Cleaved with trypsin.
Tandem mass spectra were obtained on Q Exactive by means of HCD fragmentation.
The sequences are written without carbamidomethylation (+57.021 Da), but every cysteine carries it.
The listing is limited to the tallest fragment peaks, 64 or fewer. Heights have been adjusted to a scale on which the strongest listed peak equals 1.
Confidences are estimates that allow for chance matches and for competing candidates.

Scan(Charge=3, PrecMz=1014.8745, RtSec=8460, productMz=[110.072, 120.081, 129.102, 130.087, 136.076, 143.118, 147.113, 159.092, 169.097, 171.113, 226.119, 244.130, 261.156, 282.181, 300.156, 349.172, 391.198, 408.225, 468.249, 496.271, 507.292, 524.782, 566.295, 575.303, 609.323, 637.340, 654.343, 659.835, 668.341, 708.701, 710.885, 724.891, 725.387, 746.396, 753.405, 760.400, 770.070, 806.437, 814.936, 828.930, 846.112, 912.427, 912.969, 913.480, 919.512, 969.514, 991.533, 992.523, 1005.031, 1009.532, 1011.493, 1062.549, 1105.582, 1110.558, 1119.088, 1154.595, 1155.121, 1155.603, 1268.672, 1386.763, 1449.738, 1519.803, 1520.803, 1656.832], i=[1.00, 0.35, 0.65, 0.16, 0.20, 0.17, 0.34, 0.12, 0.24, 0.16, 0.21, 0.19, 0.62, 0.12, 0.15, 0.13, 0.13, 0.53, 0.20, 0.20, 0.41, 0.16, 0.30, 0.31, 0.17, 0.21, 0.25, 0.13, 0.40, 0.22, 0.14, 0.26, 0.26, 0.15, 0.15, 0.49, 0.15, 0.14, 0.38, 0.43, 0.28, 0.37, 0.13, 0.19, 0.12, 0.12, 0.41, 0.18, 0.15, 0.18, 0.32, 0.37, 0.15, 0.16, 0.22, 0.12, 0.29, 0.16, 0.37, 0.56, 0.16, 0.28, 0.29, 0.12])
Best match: LREVLAGHDGTWIAHPAIADIALDVFNK (0.99)
Modifications: none; Molecular formula: C139H216N38O39; Matched intensity: 70%; Bond coverage: 17 of 27; Source protein: Malate synthase (DASC09_033180, A0AAV5QMI8); Residues: 363-390; Observed mass: 3041.602 Da
Peak identities: 110.07 [imm. H], 120.08 [imm. F], 129.10 [y(1)-H2O], 130.09 [y(1)-NH3], 147.11 [y(1)], 159.09 [imm. W], 169.10 [int PA], 244.13 [y(2)-NH3], 261.16 [y(2)], 282.18 [int PAI], 300.16 [int IAD], 391.20 [y(3)-NH3], 408.23 [y(3)], 496.27 [b(9) 2+], 507.29 [y(4)], 524.78 [b(10) 2+], 566.30 [b(11)-H2O 2+], 575.30 [b(11) 2+], 659.84 [b(12)-NH3 2+], 668.34 [b(12) 2+], 724.89 [b(13) 2+], 725.39 [b(13) 2+ M+1], 753.41 [y(14)-H2O 2+], 760.40 [b(14) 2+], 806.44 [y(7)], 828.93 [b(15) 2+], 912.97 [b(17) 2+], 919.51 [y(8)], 969.51 [b(18) 2+], 991.53 [b(9)], 1005.03 [b(19) 2+], 1062.55 [b(20) 2+], 1105.58 [y(10)], 1119.09 [b(21) 2+], 1154.60 [b(22) 2+], 1268.67 [b(24) 2+], 1386.76 [y(13)], 1519.80 [b(14)], 1520.80 [b(14) M+1], 1656.83 [b(15)]